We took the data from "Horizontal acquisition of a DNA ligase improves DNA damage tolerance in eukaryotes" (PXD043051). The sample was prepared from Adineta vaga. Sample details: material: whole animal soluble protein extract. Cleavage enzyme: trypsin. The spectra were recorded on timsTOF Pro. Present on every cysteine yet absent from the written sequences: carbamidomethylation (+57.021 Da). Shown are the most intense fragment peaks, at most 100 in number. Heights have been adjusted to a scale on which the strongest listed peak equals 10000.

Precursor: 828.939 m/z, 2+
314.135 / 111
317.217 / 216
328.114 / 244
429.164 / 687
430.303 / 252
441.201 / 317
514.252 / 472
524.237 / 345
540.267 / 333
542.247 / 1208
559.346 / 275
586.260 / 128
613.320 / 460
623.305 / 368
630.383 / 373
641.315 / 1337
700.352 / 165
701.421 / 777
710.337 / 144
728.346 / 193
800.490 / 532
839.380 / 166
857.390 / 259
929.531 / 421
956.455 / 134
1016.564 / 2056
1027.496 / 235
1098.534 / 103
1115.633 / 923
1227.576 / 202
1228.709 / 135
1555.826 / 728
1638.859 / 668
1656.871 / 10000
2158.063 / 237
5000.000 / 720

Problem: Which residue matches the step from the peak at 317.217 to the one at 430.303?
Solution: Here the gap is 113.086, a match for leucine or isoleucine (L/I) with its residue mass of 113.084.

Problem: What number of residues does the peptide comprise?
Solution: Its length is 16 residues.

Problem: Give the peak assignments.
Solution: 317.217 (y3), 430.303 (y4), 559.346 (y5), 630.383 (y6), 701.421 (y7), 800.490 (y8), 929.531 (y9), 1016.564 (y10), 1115.633 (y11), 1228.709 (y12), 1555.826 (y15), 314.135 (b3), 429.164 (b4), 542.247 (b5), 641.315 (b6), 728.346 (b7), 857.390 (b8), 956.455 (b9), 1027.496 (b10), 1098.534 (b11), 1227.576 (b12), 524.237 (b5-18), 623.305 (b6-18), 710.337 (b7-18), 839.380 (b8-18), 514.252 (a5), 613.320 (a6), 700.352 (a7), 1656.871 (p), 328.114 (internal PDD), 441.201 (internal PDDL), 540.267 (internal PDDLV)

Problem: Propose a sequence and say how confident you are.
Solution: TPDDLVSEVAAEILGK
Match probability: 0.99

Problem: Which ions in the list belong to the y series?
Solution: y3, y4, y5, y6, y7, y8, y9, y10, y11, y12 and y15.

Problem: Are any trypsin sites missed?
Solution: Count: 0.

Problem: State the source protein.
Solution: AAA+ ATPase domain-containing protein (XAT740_LOCUS40097, A0A815TQ78, Adineta ricciae), residues 2551 to 2566.

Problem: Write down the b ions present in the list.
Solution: b3, b4, b5, b6, b7, b8, b9, b10, b11 and b12.